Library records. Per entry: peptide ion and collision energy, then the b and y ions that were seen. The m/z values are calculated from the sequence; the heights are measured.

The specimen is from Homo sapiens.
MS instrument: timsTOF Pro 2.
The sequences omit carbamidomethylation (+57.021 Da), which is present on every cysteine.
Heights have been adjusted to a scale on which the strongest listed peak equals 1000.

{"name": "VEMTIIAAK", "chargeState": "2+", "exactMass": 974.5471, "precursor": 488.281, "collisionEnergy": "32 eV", "mz_values": [289.187,402.271,515.355,616.403,747.443,876.486], "intensity_values": [833,849,773,151,1000,409], "assignment": ["y3","y4","y5","y6","y7","y8"]}

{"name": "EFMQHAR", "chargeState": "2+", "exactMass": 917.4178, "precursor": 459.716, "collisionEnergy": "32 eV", "mz_values": [246.156,383.215,511.274,642.314,673.276,789.382], "intensity_values": [338,700,1000,369,800,584], "assignment": ["y2","y3","y4","y5","b5","y6"]}

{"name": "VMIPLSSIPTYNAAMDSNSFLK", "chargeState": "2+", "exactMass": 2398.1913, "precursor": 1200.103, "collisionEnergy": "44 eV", "mz_values": [231.116,641.369,695.372,728.401,810.399,841.485,941.440,1012.477,1197.557,1202.649,1360.620,1461.668,1558.721,1671.805], "intensity_values": [876,427,303,955,259,472,416,573,562,1000,101,393,798,472], "assignment": ["b2","b6","y6","b7","y7","b8","y8","y9","y11","b11","y12","y13","y14","y15"]}

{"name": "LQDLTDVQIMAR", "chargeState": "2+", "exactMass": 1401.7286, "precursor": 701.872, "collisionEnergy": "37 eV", "mz_values": [242.150,246.156,357.177,490.281,618.339,717.408,785.404,832.435,933.482,1046.566,1161.593], "intensity_values": [753,607,270,416,596,292,461,1000,315,798,517], "assignment": ["b2","y2","b3","y4","y5","y6","b7","y7","y8","y9","y10"]}

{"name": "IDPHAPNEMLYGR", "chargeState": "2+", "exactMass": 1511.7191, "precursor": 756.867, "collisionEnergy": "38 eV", "mz_values": [326.171,463.230,534.267,874.405,979.467,1050.504,1118.530,1187.563], "intensity_values": [872,157,614,1000,671,414,557,500], "assignment": ["b3","b4","b5","b8","y8","y9","b10","y10"]}

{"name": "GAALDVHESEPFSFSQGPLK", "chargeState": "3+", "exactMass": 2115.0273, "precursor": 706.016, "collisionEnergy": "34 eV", "mz_values": [260.197,357.250,388.719,414.271,428.214,505.769,527.282,542.330,553.759,554.295,618.817,627.293,629.362,664.341,670.810,776.430,793.384,795.383,844.918,863.462,880.400,880.416,902.431,958.973,985.468,994.492,1009.458,1010.531,1106.511,1107.583,1236.626,1253.580,1323.658,1340.612], "intensity_values": [301,281,496,683,252,378,122,215,281,260,593,329,374,264,276,435,378,378,203,1000,350,171,252,150,553,252,423,488,256,370,41,142,126,122], "assignment": ["y2","y3","y7(2+)","y4","b5","y9(2+)","b6","y5","b11(2+)","y10(2+)","y11(2+)","b12(2+)","y6","b7","b13(2+)","y7","b8","y14(2+)","y15(2+)","y8","b17(2+)","b9","y16(2+)","y17(2+)","b19(2+)","y18(2+)","b10","y9","b11","y10","y11","b12","y12","b13"]}

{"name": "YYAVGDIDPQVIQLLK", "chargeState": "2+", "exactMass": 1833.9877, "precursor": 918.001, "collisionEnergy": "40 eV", "mz_values": [327.134,373.281,398.171,497.239,501.340,554.261,614.424,713.492,782.372,841.551,897.399,938.603,1053.630,1166.714,1281.741,1338.763,1437.831,1508.868,1671.932], "intensity_values": [352,758,1000,625,469,414,180,844,406,70,305,469,266,320,367,320,148,86,438], "assignment": ["b2","y3","b3","b4","y4","b5","y5","y6","b7","y7","b8","y8","y9","y10","y11","y12","y13","y14","y15"]}

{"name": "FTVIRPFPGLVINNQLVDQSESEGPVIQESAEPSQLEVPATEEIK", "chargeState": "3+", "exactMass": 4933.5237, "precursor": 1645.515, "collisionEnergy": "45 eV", "mz_values": [518.282,787.420,1015.531,1176.102,1340.809,1419.245,1539.817,1647.854], "intensity_values": [683,512,281,1000,329,841,537,549], "assignment": ["y4","y7","y9","y22(2+)","b12","b26(2+)","b28(2+)","b30(2+)"]}

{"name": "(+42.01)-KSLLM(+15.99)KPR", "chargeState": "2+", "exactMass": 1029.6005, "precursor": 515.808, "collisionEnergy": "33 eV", "mz_values": [258.145,400.267,547.302,631.348,660.386,773.470], "intensity_values": [120,73,89,93,1000,189], "assignment": ["b2","y3","y4","b5","y5","y6"]}